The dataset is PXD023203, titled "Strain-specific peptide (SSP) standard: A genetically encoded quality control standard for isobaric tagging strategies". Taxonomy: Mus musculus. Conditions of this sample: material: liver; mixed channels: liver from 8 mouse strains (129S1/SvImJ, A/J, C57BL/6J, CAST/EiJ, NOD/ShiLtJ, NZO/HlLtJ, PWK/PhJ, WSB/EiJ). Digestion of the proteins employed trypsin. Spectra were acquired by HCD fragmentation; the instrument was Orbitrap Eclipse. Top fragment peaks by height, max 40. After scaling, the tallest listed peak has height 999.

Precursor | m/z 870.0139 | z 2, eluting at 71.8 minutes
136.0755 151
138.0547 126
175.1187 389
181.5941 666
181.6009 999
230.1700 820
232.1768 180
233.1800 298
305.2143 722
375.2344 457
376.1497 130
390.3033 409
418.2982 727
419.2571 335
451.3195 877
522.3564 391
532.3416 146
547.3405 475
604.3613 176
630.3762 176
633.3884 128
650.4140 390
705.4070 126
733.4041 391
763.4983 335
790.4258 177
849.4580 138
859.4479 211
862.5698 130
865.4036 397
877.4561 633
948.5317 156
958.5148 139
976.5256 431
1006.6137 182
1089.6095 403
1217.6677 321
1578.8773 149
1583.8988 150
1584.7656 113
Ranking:
* (tmtpro)-IEGEGSVLQAK(tmtpro)	0.99
PTMs: a TMTpro tag on the N-terminus and a TMTpro tag on K11
Molecular formula: C64[13C]14H133N15[15N]4O24
Precursor error: +0.6 ppm
Bonds covered: 10 of 10
Protein: Major vault protein (Mvp, Q9EQK5)
Position in protein: 735-745
Species: Mus musculus
Neutral mass: 1738.013 Da
Residues the ladder does not order: none
Assignments: 451.32 -> y1; 522.36 -> y2; 650.41 -> y3; 763.50 -> y4; 862.57 -> y5; 1006.61 -> y7; 418.30 -> b1; 547.34 -> b2; 604.36 -> b3; 733.40 -> b4; 790.43 -> b5; 877.46 -> b6; 976.53 -> b7; 1089.61 -> b8; 1217.67 -> b9; 633.39 -> y3-NH3; 859.45 -> b6-H2O; 958.51 -> b7-H2O; 390.30 -> a1; 705.41 -> a4; 849.46 -> a6; 948.53 -> a7; 305.21 -> intact tag